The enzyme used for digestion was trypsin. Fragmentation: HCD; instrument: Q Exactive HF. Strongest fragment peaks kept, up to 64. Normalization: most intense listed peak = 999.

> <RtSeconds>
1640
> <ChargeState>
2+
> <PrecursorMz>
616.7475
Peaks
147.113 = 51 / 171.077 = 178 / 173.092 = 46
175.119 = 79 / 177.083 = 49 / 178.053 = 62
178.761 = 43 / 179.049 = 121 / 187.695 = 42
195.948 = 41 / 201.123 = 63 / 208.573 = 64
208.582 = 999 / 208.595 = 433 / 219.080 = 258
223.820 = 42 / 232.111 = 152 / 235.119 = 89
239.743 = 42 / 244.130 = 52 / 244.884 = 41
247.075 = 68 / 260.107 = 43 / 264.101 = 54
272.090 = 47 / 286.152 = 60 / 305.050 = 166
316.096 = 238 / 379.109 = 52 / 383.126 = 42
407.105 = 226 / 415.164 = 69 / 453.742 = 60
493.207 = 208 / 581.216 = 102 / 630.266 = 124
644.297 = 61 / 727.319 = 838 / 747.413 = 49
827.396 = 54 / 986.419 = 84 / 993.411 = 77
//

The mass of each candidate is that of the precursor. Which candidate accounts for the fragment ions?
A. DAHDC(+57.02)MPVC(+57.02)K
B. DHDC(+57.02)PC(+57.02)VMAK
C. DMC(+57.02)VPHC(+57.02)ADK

Answer: C
Matched b and y ions by option: 1 for A, 1 for B and 7 for C.

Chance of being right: 99%
Fragment assignments:
  147.11 y1
  219.08 a2
  244.13 y2-H2O
  247.08 b2
  379.11 a3
  407.11 b3
  493.21 y4
  581.22 internal PHC(+57.02)AD
  630.27 y5
  727.32 y6
  986.42 y8